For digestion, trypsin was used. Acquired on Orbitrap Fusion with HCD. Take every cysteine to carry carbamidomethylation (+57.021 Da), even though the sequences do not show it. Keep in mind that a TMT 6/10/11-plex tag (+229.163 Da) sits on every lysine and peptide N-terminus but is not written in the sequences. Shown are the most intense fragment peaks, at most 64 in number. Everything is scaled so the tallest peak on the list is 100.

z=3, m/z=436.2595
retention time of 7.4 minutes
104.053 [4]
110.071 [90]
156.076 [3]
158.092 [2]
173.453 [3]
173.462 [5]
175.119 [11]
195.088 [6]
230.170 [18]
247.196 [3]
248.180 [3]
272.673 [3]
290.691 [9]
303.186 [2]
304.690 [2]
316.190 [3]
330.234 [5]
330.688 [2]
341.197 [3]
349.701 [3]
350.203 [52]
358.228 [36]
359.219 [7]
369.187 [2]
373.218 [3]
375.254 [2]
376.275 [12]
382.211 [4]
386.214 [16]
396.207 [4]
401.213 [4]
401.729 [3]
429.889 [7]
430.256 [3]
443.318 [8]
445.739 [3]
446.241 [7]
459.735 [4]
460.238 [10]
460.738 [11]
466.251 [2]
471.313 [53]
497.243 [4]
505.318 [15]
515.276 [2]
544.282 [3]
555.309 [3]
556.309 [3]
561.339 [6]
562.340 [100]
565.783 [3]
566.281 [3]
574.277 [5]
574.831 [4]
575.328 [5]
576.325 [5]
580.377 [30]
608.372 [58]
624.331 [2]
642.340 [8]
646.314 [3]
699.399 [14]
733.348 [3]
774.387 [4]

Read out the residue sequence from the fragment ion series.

Given a precursor m/z of 436.2595 and a charge of 3+, the neutral mass equals 1305.757 Da.

Beginning at water plus a proton (19.018), read the y ions from the C-terminus:
y1 376.275: +357.257 = K(+229.16)
y2 505.318: +129.043 = E
y3 562.340: +57.022 = G
y4 699.399: +137.059 = H
From the last y ion to the intact peptide (MH+): 607.36 = a gap that this step does not resolve

b series, N-terminal residue first, counted from a proton (1.007):
b1 358.228: +357.221 = Q with the terminal +229.16
b2 471.313: +113.085 = L/I
b3 608.372: +137.059 = H

So the match is QLHHGEK, and its mass works out to 1305.756 Da. Telling L from I takes more than these masses.

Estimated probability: 99%
Peak labels: imm. H 110.07 | internal-HG 195.09 | cleaved tag 230.17 | b3 2+ 304.69 | a1 330.23 | y4-H2O 2+ 341.20 | y4 2+ 350.20 | b1 358.23 | b4 2+ 373.22 | y1 376.28 | b5 2+ 401.73 | prec-H2O 3+ 430.26 | a2 443.32 | b6 2+ 466.25 | b2 471.31 | y2 505.32 | y3 562.34 | a3 580.38 | b3 608.37 | y4 699.40